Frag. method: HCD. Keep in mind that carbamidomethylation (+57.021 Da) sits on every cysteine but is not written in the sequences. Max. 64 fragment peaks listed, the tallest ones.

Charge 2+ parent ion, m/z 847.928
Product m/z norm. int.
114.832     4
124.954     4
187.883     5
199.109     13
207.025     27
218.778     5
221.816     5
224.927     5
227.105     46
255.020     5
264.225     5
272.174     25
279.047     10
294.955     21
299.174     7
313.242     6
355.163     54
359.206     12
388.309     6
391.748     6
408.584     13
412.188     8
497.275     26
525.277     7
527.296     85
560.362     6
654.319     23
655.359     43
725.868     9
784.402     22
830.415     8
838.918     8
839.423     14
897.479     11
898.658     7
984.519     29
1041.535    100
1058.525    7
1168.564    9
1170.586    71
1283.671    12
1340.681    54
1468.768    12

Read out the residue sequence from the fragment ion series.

Taking the precursor at m/z 847.928 with its charge of 2+, we get a neutral mass of 1693.841 Da.

y series, reading in from the C-terminus, initial value water plus a proton (19.018):
y2 272.174: +253.156 = a gap that could be P + R
y3 359.206: +87.032 = S
y5 527.296: +168.090 = a gap that could be A + P
y6 655.359: +128.063 = Q
y7 784.402: +129.043 = E
y8 897.479: +113.077 = L/I
y9 984.519: +87.040 = S
y10 1041.535: +57.016 = G
y11 1170.586: +129.051 = E
y12 1283.671: +113.085 = L/I
y13 1340.681: +57.010 = G
The gap from the last y ion to the whole peptide (MH+) is 354.17, which corresponds to residues left unassigned

b ions read from the N-terminal end; the starting point is a proton (1.007):
b2 227.105: +226.098 = a gap that could be E + P
b3 355.163: +128.058 = Q
b4 412.188: +57.025 = G
b5 525.277: +113.089 = L/I
b6 654.319: +129.042 = E
b? 1168.564: +514.245 = residues left unassigned

These steps get as far as <226.098>QGLEGSLEQ<168.090>S<253.156>, leaving the gaps open. Any L could be I.

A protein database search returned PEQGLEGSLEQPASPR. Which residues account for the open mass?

PE accounts for the 226.098 gap (calc. 226.095).
PA accounts for the 168.090 gap (calc. 168.090).
PR accounts for the 253.156 gap (calc. 253.154).
Calculated mass 1693.827 Da; observed 1693.841 Da.

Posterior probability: 0.99
Assigned peaks: 272.174 (y2), 359.206 (y3), 527.296 (y5), 655.359 (y6), 784.402 (y7), 897.479 (y8), 984.519 (y9), 1041.535 (y10), 1170.586 (y11), 1283.671 (y12), 1340.681 (y13), 1468.768 (y14), 227.105 (b2), 355.163 (b3), 412.188 (b4), 525.277 (b5), 654.319 (b6), 1168.564 (b11), 725.868 (y14-18(2+)), 199.109 (a2), 497.275 (a5), 838.918 (parent-18(2+)), 839.423 (parent-17(2+)), 299.174 (int. QGL)